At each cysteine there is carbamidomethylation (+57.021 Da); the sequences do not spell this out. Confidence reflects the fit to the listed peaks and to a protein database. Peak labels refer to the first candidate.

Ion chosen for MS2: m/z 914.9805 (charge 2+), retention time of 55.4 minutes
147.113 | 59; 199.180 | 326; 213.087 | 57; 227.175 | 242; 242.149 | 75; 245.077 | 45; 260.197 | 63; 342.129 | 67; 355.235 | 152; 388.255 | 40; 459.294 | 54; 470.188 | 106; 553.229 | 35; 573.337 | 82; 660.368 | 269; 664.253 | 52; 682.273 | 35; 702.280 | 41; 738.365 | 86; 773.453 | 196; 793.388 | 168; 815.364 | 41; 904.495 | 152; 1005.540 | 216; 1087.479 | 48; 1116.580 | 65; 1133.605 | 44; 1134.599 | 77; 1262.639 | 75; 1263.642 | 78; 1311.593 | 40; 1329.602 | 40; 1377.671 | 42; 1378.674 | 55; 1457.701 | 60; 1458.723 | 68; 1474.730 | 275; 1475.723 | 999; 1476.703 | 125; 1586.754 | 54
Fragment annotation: y1 +K 147.11, y2 +I 260.20, y3 +Q 388.26, y4 +A 459.29, y5 +N 573.34, y6 +S 660.37, y7 +L 773.45, y8 +M 904.50, y9 +T 1005.54, y10 +Q 1133.61, y11 +E 1262.64, y12 +D 1377.67, y13 +P 1474.73, b2 +LL 227.18, b3 +Q 355.24, y10-17 1116.58, y13-17 1457.70, y14-17^2 793.39, a2 199.18, internal PD 213.09, internal LQ 242.15, internal DE 245.08, internal PDE 342.13, internal QPDE 470.19, internal PDEQTM 702.28, y11+i 1263.64, y12+i 1378.67
Proposed sequence: LLQPDEQTMLSNAQIK - almost certain
PTMs: none
Theoretical neutral mass: 1827.9400 Da
Matched intensity: 65%
Protein match: Uncharacterized protein (SMACR_04566, A0A8S9A3H8)
Position in protein: 350-365
Protein's organism: Sordaria macrospora
Precursor neutral mass: 1827.946 Da
Order not shown by the fragments: none

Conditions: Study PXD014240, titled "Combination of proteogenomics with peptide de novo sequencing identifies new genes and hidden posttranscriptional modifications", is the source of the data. This one is from Sordaria macrospora. Proteolytic enzyme: trypsin.